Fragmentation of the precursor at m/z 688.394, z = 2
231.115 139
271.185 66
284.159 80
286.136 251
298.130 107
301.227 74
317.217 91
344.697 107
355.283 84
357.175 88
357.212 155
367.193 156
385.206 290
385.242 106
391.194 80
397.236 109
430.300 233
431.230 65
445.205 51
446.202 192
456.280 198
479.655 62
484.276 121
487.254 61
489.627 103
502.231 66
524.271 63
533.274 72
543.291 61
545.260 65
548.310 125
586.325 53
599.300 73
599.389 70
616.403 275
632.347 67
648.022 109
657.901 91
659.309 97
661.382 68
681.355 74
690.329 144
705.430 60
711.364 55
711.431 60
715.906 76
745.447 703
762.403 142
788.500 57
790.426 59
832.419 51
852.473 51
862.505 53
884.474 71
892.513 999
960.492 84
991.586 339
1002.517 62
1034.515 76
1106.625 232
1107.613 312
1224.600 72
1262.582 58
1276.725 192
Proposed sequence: VGLDVFESVLLGK [very high]
From protein: N-acetylated alpha-linked acidic dipeptidase-like 2 (Naaladl2, A0A0N4SUJ3) | Residues: 782-794 | Taxon: Mus musculus | Residues whose order the peaks leave open: G2-L3, S8-V9, L11-K13
Assignments: 892.513 -> y8, 745.447 -> y7, 991.586 -> y9, 385.206 -> b4, 616.403 -> y6, 430.300 -> y4, 1106.625 -> y10, 456.280 -> a5, 1276.725 -> y12, 367.193 -> b4-18, 357.212 -> a4, 484.276 -> b5, 317.217 -> y3

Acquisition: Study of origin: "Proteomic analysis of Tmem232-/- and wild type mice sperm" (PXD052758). The sample was obtained from Mus musculus. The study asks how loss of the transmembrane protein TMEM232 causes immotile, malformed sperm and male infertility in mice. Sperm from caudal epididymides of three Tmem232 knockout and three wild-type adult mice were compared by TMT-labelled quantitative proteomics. Sample details: material: sperm from caudal epididymis; time: 8 weeks old; multiplexed genotypes: Tmem232 knockout and wild type. Peptides were generated by digestion with trypsin. Which instrument? timsTOF Pro. Fragment m/z values are singly charged equivalents where a charge could be assigned, and as recorded otherwise.